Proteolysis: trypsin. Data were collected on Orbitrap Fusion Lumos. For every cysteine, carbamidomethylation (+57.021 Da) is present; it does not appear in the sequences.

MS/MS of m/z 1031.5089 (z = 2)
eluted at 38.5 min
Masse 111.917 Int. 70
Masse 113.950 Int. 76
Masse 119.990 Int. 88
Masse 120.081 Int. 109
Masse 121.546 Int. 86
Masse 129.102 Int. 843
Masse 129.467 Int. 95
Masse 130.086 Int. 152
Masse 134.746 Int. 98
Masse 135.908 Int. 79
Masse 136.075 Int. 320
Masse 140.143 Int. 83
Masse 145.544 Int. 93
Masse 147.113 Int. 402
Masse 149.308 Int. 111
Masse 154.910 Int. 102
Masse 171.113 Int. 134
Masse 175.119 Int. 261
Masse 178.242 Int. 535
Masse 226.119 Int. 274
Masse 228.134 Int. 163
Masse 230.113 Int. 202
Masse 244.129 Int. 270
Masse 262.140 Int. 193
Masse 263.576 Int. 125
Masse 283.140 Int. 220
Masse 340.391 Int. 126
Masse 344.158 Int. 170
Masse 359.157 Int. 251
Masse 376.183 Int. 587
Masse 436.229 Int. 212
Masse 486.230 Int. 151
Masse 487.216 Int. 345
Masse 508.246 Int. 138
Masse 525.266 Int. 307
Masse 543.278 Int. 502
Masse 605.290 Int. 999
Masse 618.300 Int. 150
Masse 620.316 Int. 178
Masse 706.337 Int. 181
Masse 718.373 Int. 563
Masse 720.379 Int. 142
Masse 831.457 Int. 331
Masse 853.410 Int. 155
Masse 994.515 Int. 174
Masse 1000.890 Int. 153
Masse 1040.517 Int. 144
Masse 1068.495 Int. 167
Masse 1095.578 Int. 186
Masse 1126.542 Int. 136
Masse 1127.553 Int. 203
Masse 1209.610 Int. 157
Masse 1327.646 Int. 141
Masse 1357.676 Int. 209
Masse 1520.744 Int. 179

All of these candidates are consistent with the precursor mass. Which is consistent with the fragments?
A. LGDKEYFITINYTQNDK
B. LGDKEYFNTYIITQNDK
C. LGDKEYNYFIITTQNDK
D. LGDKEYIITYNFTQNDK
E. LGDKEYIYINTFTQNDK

Candidate B.

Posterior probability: 0.99
Fragment assignments: 147.113 is y1 +K; 262.140 is y2 +D; 376.183 is y3 +N; 605.290 is y5 +TQ; 718.373 is y6 +I; 831.457 is y7 +I; 994.515 is y8 +Y; 1095.578 is y9 +T; 1209.610 is y10 +N; 171.113 is b2 +LG; 543.278 is b5 +DKE; 706.337 is b6 +Y; 853.410 is b7 +F; 1068.495 is b9 +NT; 129.102 is y1-H2O; 130.086 is y1-NH3; 244.129 is y2-H2O; 359.157 is y3-NH3; 486.230 is y4-H2O; 487.216 is y4-NH3; 525.266 is b5-H2O; 230.113 is int TQ; 344.158 is int TQN; 120.081 is Imm-F; 136.075 is Imm-Y